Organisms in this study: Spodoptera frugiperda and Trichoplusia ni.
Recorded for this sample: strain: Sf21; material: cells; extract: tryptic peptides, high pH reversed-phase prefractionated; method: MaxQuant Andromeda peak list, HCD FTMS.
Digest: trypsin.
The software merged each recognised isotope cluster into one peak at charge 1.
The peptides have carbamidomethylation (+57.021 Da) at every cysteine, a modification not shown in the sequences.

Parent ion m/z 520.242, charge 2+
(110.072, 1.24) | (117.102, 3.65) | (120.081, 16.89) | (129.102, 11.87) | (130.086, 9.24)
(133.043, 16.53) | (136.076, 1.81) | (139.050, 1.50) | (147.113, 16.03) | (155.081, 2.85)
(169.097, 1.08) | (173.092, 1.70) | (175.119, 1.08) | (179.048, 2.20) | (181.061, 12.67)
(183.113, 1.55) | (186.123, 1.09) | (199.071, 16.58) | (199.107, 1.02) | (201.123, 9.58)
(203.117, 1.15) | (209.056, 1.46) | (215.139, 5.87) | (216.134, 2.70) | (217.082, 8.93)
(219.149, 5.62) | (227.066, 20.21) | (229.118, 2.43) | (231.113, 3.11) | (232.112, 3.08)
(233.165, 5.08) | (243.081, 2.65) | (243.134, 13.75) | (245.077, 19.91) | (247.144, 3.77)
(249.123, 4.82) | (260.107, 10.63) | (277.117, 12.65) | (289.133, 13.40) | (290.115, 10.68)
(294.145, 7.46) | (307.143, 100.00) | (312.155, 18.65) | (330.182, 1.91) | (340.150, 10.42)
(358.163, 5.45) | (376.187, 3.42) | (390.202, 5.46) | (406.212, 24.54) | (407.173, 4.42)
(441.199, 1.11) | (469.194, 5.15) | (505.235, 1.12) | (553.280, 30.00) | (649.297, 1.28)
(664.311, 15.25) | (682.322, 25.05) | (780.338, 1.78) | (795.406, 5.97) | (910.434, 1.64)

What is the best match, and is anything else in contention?
EDIEFVCK
Est. probability: 99%
Other possibilities: none close

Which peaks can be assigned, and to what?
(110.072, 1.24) [unassigned] | (117.102, 3.65) [unassigned] | (120.081, 16.89) [imm(F)] | (129.102, 11.87) [y1-H2O] | (130.086, 9.24) [y1-NH3]
(133.043, 16.53) [imm(C(cam))] | (136.076, 1.81) [unassigned] | (139.050, 1.50) [unassigned] | (147.113, 16.03) [y1] | (155.081, 2.85) [unassigned]
(169.097, 1.08) [unassigned] | (173.092, 1.70) [unassigned] | (175.119, 1.08) [unassigned] | (179.048, 2.20) [unassigned] | (181.061, 12.67) [unassigned]
(183.113, 1.55) [unassigned] | (186.123, 1.09) [unassigned] | (199.071, 16.58) [unassigned] | (199.107, 1.02) [unassigned] | (201.123, 9.58) [DI-CO internal]
(203.117, 1.15) [unassigned] | (209.056, 1.46) [unassigned] | (215.139, 5.87) [IE-CO internal] | (216.134, 2.70) [unassigned] | (217.082, 8.93) [a2]
(219.149, 5.62) [FV-CO internal] | (227.066, 20.21) [b2-H2O] | (229.118, 2.43) [DI internal] | (231.113, 3.11) [unassigned] | (232.112, 3.08) [VC-CO internal]
(233.165, 5.08) [unassigned] | (243.081, 2.65) [unassigned] | (243.134, 13.75) [IE internal] | (245.077, 19.91) [b2] | (247.144, 3.77) [FV internal]
(249.123, 4.82) [EF-CO internal] | (260.107, 10.63) [VC internal] | (277.117, 12.65) [EF internal] | (289.133, 13.40) [y2-H2O] | (290.115, 10.68) [y2-NH3]
(294.145, 7.46) [unassigned] | (307.143, 100.00) [y2] | (312.155, 18.65) [unassigned] | (330.182, 1.91) [unassigned] | (340.150, 10.42) [b3-H2O]
(358.163, 5.45) [b3] | (376.187, 3.42) [EFV internal] | (390.202, 5.46) [IEF internal] | (406.212, 24.54) [y3] | (407.173, 4.42) [FVC internal]
(441.199, 1.11) [unassigned] | (469.194, 5.15) [b4-H2O] | (505.235, 1.12) [unassigned] | (553.280, 30.00) [y4] | (649.297, 1.28) [unassigned]
(664.311, 15.25) [y5-H2O] | (682.322, 25.05) [y5] | (780.338, 1.78) [unassigned] | (795.406, 5.97) [y6] | (910.434, 1.64) [y7]

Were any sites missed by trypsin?
No site was missed.

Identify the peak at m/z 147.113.
Ion: y1. m/z: 147.113. Corresponds to the last residue (K), charge 1+.

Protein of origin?
T-complex protein 1 subunit delta (LOC118281587, A0A2H1V5C0, Spodoptera frugiperda), residues 328 to 335; the same sequence is also encoded elsewhere (other genes: 1).

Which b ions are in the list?
b2 and b3.